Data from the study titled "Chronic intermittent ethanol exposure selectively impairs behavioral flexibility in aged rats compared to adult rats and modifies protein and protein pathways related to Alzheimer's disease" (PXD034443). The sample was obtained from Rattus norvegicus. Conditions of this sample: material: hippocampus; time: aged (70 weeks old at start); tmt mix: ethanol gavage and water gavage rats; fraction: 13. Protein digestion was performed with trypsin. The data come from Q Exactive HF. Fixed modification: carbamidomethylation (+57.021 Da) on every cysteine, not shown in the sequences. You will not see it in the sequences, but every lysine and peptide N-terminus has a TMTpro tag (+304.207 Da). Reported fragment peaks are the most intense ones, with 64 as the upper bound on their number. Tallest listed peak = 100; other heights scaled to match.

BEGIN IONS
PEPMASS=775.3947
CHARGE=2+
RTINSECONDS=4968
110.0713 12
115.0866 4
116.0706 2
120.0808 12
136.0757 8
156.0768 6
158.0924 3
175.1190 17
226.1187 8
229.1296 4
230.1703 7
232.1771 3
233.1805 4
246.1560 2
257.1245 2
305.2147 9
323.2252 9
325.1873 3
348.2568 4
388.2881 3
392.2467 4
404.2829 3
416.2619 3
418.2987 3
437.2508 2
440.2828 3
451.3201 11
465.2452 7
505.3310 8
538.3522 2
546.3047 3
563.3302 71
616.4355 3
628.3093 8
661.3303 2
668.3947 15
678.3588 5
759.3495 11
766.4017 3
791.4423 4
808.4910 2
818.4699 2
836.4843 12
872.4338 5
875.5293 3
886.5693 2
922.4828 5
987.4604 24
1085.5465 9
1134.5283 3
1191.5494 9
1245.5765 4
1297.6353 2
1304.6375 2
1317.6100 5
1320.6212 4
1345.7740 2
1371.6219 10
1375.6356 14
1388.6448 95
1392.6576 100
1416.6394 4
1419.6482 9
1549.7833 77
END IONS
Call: CYMLDFGLAR
Assignment confidence: very strong
Formula: C63[13C]7H109N15[15N]2O18S2 | Monoisotopic mass: 1548.7753 Da | Share of listed intensity explained: 44% | Backbone bonds with an ion: 9 of 9 | Observed mass: 1548.775 Da
Assignments:
immonium F: 120.0808
immonium Y: 136.0757
y1-NH3+: 158.0924
y1+: 175.1190
y2-NH3+: 229.1296
y2+: 246.1560
intact tag: 305.2147
y4+: 416.2619
a1+: 437.2508
b1+: 465.2452
y5-NH3+: 546.3047
y5+: 563.3302
b2+: 628.3093
y6-NH3+: 661.3303
y6+: 678.3588
b3+: 759.3495
y7+: 791.4423
b4+: 872.4338
y8+: 922.4828
b5+: 987.4604
y9+: 1085.5465
b6+: 1134.5283
b7+: 1191.5494
b8+: 1304.6375
p+: 1549.7833